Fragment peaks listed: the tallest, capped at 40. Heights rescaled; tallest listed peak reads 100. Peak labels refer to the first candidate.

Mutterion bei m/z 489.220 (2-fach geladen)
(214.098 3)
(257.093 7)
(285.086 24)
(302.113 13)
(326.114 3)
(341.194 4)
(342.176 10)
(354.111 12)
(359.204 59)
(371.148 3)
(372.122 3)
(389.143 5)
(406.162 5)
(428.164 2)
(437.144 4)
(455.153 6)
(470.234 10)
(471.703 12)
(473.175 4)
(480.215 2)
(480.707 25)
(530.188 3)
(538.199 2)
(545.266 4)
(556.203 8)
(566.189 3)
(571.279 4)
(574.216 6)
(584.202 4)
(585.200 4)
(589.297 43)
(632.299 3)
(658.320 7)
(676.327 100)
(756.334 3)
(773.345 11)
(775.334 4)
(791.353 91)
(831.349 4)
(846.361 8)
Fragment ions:
* 359.20 = y3 +PSR
* 589.30 = y5 +TE
* 676.33 = y6 +S
* 791.35 = y7 +D
* 302.11 = b2 +WD
* 389.14 = b3 +S
* 341.19 = y3-H2O
* 342.18 = y3-NH3
* 470.23 = y4-H2O
* 571.28 = y5-H2O
* 658.32 = y6-H2O
* 773.35 = y7-H2O
* 480.22 = precursor-H2O(2+)
* 480.71 = precursor-NH3(2+)
Hits: {"WDSTEPSR": "very likely, 95%"}
Chemical formula: C41H60N12O16
Theoretical neutral mass: 976.4250 Da
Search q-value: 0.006
Protein match: Beta-xylanase (CHGG_00030, Q2HIC4)
Protein positions: 67-74

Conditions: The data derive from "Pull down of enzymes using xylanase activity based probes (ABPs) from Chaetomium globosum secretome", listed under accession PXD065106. Taxonomy: Chaetomium globosum. The sample: material: secretome; medium: Mandels medium with 10 g/L arabinoxylan; extract: streptavidin bead pull-down, tryptic digest. Digestion enzyme: trypsin. Instrument | timsTOF HT.